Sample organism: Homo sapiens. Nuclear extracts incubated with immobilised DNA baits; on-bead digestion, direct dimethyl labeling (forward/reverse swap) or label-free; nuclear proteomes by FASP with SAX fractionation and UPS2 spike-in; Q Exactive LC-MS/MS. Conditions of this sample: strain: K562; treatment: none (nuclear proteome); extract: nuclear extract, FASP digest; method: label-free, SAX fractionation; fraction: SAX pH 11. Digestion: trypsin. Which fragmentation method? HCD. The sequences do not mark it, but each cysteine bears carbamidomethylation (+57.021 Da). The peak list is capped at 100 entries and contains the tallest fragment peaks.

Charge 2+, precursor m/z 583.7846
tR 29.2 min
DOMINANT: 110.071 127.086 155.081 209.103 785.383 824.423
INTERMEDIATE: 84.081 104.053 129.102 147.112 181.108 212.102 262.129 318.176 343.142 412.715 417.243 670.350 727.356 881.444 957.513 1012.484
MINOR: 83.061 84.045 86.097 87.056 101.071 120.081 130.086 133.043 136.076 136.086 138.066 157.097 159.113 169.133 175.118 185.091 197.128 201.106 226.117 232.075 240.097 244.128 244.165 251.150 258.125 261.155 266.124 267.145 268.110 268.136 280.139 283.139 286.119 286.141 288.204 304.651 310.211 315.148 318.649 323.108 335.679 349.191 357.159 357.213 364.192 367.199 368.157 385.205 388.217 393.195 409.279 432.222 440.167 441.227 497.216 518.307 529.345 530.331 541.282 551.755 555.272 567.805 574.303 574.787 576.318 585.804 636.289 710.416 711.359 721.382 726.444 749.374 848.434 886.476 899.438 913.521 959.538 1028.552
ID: GPMGPGPGQSGPK, confident
PTMs: none
Formula: C49H79N15O16S
Intensity explained: 41%
Protein: Splicing factor, proline- and glutamine-rich (SFPQ, P23246)
Residues: 45-57
Species: Homo sapiens
Peak assignments: y1 at 147.112, y2 at 244.165, y4 at 388.217, y7 at 670.350, y7^2+ at 335.679, y8^2+ at 364.192, y9 at 824.423, y9^2+ at 412.715, y10 at 881.444, y10^2+ at 441.227, y11 at 1012.484, y12^2+ at 555.272, b2 at 155.081, b3 at 286.119, b4 at 343.142, b6 at 497.216, y1-18 at 129.102, y1-17 at 130.086, y10-18^2+ at 432.222, b3-18 at 268.110, a2 at 127.086, a3 at 258.125, a4 at 315.148, int. GPG at 212.102, int. PGQ at 283.139, imm Q-17 at 84.045, imm K-17 at 84.081, imm Q at 101.071, imm M at 104.053